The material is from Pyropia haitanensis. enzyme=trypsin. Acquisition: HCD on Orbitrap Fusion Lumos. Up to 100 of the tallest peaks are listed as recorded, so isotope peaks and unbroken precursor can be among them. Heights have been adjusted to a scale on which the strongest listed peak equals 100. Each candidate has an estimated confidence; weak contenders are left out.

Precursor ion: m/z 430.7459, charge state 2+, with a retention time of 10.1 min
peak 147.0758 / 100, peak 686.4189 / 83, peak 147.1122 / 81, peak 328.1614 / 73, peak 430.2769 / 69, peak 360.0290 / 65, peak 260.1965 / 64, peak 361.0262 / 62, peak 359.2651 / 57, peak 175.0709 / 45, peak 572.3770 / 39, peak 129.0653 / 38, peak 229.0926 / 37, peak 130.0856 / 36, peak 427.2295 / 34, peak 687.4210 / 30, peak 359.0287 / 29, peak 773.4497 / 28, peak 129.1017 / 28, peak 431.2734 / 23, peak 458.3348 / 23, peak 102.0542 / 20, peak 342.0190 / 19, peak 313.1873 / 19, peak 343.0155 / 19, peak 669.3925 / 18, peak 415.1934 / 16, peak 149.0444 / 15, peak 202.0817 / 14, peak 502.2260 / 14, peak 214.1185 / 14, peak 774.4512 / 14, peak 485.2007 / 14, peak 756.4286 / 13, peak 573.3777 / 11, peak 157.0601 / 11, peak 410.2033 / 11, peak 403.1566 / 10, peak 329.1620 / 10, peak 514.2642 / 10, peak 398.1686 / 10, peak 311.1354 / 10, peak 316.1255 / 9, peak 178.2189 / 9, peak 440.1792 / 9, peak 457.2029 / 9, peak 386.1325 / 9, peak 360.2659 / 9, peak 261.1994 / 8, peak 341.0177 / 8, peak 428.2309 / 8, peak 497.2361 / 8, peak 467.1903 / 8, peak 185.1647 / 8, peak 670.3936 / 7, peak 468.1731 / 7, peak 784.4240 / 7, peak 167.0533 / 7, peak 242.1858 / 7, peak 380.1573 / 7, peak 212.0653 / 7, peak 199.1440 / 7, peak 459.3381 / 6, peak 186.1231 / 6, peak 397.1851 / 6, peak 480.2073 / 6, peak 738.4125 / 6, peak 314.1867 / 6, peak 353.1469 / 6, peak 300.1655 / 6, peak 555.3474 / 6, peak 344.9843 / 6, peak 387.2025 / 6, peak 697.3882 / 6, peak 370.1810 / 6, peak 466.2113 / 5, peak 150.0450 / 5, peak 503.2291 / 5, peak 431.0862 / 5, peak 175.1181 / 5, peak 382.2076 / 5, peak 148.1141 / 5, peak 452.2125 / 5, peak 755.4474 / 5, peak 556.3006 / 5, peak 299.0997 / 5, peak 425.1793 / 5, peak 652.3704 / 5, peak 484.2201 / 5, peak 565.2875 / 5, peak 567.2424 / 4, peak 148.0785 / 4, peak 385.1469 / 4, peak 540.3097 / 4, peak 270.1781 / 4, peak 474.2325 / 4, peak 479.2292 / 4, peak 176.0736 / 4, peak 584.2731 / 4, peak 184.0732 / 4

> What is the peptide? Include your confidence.
1. SSNNVVIK (0.99)

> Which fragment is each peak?
147.0758 (a2); 686.4189 (y6); 147.1122 (y1); 328.1614 (int(NNV)); 260.1965 (y2); 359.2651 (y3); 175.0709 (b2); 572.3770 (y5); 229.0926 (int(NN)); 130.0856 (y1-NH3); 427.2295 (int(NNVV)); 687.4210 (y6 isotope); 773.4497 (y7); 129.1017 (y1-H2O); 458.3348 (y4); 313.1873 (int(NVV)); 669.3925 (y6-NH3); 415.1934 (int(SNNV)); 202.0817 (int(SN)); 502.2260 (b5); 214.1185 (int(NV)); 774.4512 (y7 isotope); 485.2007 (b5-NH3); 756.4286 (y7-NH3); 573.3777 (y5 isotope); 157.0601 (b2-H2O); 403.1566 (b4); 329.1620 (int(NNV) isotope); 316.1255 (int(SNN)); 386.1325 (b4-NH3); 360.2659 (y3 isotope); 261.1994 (y2 isotope); 428.2309 (int(NNVV) isotope); 670.3936 (y6-NH3 isotope); 242.1858 (y2-H2O); 199.1440 (int(VV)); 459.3381 (y4 isotope); 186.1231 (int(NV-CO)); 555.3474 (y5-NH3); 503.2291 (b5 isotope); 148.1141 (y1 isotope); 755.4474 (y7-H2O); 484.2201 (b5-H2O); 148.0785 (a2 isotope); 385.1469 (b4-H2O); 474.2325 (a5); 176.0736 (b2 isotope); 584.2731 (b6-NH3); 184.0732 (int(SN-H2O))

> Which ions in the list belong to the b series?
b2, b4 and b5.